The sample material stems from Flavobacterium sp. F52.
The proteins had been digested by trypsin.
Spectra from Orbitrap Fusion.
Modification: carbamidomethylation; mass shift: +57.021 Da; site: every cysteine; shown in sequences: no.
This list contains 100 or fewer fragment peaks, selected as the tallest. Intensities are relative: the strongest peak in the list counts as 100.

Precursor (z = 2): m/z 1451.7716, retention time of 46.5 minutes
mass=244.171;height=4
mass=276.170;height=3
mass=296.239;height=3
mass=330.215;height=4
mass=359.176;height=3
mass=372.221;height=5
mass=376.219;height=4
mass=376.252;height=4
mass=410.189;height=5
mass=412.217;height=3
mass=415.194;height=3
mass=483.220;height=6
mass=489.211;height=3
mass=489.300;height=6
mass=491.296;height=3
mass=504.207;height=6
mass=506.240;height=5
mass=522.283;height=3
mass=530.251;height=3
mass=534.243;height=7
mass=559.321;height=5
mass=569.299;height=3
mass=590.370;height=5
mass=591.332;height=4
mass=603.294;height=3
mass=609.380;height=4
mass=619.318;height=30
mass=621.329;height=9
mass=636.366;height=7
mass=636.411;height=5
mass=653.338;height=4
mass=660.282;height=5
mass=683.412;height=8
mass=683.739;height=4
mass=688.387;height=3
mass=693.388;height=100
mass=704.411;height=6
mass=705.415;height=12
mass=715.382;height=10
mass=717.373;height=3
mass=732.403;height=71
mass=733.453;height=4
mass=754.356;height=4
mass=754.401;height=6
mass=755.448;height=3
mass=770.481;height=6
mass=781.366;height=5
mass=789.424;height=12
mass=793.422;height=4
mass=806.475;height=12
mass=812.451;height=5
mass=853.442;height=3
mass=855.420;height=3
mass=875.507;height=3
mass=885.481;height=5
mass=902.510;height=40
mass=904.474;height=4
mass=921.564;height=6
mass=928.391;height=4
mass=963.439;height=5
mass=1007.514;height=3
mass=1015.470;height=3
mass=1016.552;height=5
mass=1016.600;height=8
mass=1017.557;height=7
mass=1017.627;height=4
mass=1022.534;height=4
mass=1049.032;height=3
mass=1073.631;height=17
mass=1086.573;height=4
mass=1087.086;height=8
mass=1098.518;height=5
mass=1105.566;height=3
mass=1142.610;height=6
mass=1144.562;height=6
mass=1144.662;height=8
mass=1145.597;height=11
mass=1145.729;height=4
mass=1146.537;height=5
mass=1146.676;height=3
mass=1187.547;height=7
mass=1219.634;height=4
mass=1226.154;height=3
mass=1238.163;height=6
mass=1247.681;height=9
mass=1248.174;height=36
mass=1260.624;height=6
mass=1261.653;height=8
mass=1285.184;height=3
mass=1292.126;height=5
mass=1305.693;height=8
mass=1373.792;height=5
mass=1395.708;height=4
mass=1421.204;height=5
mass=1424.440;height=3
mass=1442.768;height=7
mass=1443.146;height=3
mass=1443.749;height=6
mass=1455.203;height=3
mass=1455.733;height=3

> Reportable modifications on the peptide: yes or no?
No modifications to list.

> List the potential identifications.
FFNPIIGINEDPATGTAAGPLIGFLTQK - secure

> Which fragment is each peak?
376.219	y3
489.300	y4
636.366	y5
693.388	y6
806.475	y7
1016.600	y9
1073.631	y10
1144.662	y11
1373.792	y14
1142.610	y23++
1247.681	y25++
506.240	b4
619.318	b5
732.403	b6
789.424	b7
902.510	b8
1016.552	b9
1145.597	b10
1260.624	b11
1049.032	y21-NH3++
489.211	b4-NH3
715.382	b6-NH3
885.481	b8-NH3
704.411	a6
1442.768	prec-H2O++